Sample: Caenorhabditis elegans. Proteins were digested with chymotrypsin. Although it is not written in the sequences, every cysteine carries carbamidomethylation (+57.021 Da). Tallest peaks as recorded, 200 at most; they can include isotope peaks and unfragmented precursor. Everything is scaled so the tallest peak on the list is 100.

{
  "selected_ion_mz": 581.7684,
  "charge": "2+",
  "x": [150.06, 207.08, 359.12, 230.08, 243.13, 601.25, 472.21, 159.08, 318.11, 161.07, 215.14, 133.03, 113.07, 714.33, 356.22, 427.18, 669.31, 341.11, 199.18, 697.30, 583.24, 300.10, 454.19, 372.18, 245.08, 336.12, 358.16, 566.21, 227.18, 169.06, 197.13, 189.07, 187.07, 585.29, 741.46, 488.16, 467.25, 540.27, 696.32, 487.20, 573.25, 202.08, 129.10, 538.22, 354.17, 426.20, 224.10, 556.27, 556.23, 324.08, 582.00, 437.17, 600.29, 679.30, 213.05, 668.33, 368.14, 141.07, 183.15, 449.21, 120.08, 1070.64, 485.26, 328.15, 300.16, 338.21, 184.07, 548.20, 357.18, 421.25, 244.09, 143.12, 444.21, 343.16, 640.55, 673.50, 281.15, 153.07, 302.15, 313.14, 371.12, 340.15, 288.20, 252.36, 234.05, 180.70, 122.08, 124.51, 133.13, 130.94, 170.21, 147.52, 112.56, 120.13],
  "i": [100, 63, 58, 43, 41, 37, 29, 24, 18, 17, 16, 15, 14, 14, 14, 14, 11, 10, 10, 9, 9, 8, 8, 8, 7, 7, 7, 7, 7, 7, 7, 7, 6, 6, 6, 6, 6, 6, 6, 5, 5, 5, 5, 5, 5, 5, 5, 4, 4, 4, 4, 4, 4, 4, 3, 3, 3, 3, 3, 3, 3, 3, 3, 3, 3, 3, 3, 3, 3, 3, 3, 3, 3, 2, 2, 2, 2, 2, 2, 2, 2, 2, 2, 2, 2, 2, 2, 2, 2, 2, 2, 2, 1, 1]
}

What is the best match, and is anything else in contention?
NDELELIEGM (prob. 99%)

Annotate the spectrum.
y1	150.06
y2	207.08
y3	336.12
y4	449.21
b2	230.08
b3	359.12
b4	472.21
b5	601.25
b6	714.33
y2-H2O	189.07
y3-H2O	318.11
b2-NH3	213.05
b3-H2O	341.11
b4-H2O	454.19
b6-H2O	696.32
b6-NH3	697.30
a2	202.08
precursor-NH3 2+	573.25
int. EG-CO	159.08
int. EG-H2O	169.06
int. EG	187.07
int. LI-CO	199.18
int. EL-CO	215.14
int. LI	227.18
int. EL	243.13
int. DE	245.08
int. IEG	300.16
int. LEL-H2O	338.21
int. DEL-H2O	340.15
int. ELE-H2O	354.17
int. LEL	356.22
int. DEL	358.16
int. ELE	372.18
int. ELEL	485.26
int. DELE	487.20

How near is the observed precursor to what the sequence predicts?
The computed m/z is 581.7685; the error is therefore -0.1 ppm.

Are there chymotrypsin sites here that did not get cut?
It contains 2, located after L4 and L6.